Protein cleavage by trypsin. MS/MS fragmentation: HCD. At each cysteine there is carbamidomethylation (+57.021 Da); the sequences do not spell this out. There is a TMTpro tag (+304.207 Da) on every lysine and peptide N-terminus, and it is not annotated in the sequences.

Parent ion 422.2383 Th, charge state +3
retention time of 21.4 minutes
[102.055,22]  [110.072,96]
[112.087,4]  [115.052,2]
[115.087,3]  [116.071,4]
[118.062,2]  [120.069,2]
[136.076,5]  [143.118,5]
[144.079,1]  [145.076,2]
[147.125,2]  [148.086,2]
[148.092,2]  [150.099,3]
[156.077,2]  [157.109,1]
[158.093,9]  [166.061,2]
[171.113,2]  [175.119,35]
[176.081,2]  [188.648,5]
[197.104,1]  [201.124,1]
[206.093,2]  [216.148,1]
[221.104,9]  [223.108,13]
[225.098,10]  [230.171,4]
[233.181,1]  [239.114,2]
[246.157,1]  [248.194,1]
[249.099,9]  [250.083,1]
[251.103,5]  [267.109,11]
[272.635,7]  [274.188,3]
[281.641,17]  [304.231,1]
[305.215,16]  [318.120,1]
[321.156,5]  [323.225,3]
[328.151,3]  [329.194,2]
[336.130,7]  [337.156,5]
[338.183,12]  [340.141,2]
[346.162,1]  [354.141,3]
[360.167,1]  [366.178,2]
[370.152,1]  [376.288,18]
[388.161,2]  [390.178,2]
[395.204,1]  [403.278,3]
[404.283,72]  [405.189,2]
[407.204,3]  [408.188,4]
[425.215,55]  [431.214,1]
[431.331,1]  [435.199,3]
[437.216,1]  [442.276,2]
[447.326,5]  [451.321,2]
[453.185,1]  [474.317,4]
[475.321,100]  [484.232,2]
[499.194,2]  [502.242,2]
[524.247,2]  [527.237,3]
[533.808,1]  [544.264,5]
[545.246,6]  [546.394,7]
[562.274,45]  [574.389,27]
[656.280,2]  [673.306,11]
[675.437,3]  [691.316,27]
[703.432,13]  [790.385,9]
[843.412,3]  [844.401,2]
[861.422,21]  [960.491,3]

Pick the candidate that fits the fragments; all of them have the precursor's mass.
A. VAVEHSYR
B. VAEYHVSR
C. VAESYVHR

Option A. Matched b and y fragment ions: 14 for A, 6 for B and 6 for C.

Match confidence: 99%
Assignments: 102.055 -> imm. E | 110.072 -> imm. H | 112.087 -> imm. R-NH3 | 136.076 -> imm. Y | 143.118 -> AV-CO internal | 157.109 -> y1-H2O | 158.093 -> y1-NH3 | 171.113 -> AV internal | 175.119 -> y1 | 197.104 -> HS-CO internal | 223.108 -> SY-CO internal | 225.098 -> HS internal | 239.114 -> EH-CO internal | 249.099 -> EH-H2O internal | 251.103 -> SY internal | 267.109 -> EH internal | 272.635 -> y4-H2O(2+) | 281.641 -> y4(2+) | 305.215 -> whole tag | 321.156 -> y2-NH3 | 336.130 -> EHS-H2O internal | 337.156 -> y5-H2O(2+) | 338.183 -> y2 | 346.162 -> y5(2+) | 354.141 -> EHS internal | 366.178 -> VEH internal | 370.152 -> HSY-H2O internal | 376.288 -> a1 | 388.161 -> HSY internal | 404.283 -> b1 | 407.204 -> y3-H2O | 408.188 -> y3-NH3 | 425.215 -> y3 | 431.214 -> y7(2+) | 437.216 -> AVEH internal | 447.326 -> a2 | 475.321 -> b2 | 544.264 -> y4-H2O | 545.246 -> y4-NH3 | 546.394 -> a3 | 562.274 -> y4 | 574.389 -> b3 | 673.306 -> y5-H2O | 675.437 -> a4 | 691.316 -> y5 | 703.432 -> b4 | 790.385 -> y6 | 843.412 -> y7-H2O | 844.401 -> y7-NH3 | 861.422 -> y7